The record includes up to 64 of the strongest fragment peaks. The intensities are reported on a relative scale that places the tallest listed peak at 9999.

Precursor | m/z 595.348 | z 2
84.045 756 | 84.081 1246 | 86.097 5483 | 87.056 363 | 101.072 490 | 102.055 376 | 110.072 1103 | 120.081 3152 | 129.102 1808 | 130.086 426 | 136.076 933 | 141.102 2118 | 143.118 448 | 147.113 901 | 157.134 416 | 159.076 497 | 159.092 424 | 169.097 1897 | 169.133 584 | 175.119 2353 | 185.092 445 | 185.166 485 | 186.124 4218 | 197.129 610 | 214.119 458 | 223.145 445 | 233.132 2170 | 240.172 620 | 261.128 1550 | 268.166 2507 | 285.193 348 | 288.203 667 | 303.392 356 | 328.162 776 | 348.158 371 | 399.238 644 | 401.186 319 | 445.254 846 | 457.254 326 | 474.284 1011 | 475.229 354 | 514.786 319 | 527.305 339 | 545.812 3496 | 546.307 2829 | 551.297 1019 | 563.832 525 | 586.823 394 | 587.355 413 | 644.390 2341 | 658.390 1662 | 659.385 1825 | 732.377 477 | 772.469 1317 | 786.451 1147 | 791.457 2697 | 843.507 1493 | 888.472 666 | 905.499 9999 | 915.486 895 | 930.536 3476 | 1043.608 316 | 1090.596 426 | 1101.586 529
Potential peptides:
  VK[Carbamidomethyl]NFGIWLR | 85%
Elemental formula: C57H88N16O12
Share of listed intensity explained: 47%
Cleavages seen: 7 of 8
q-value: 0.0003
Protein: Large ribosomal subunit protein eL20 (RPL18A, Q02543)
Measured neutral mass: 1188.681 Da
Residues the ladder does not order: G5-I6
Assigned peaks: 175.12 (y_1); 288.20 (y_2); 474.28 (y_3); 644.39 (y_5); 791.46 (y_6); 905.50 (y_7); 545.81 (y_8^2); 285.19 (b_2); 399.24 (b_3); 546.31 (b_4); 457.25 (y_3-17); 888.47 (y_7-17); 268.17 (b_2-17); 86.10 (L/I immonium); 87.06 (N immonium); 120.08 (F immonium); 159.09 (W immonium)

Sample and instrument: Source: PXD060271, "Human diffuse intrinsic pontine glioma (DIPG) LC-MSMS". Sample species: Homo sapiens. Digest: trypsin. Spectra were recorded on Q Exactive HF using HCD fragmentation.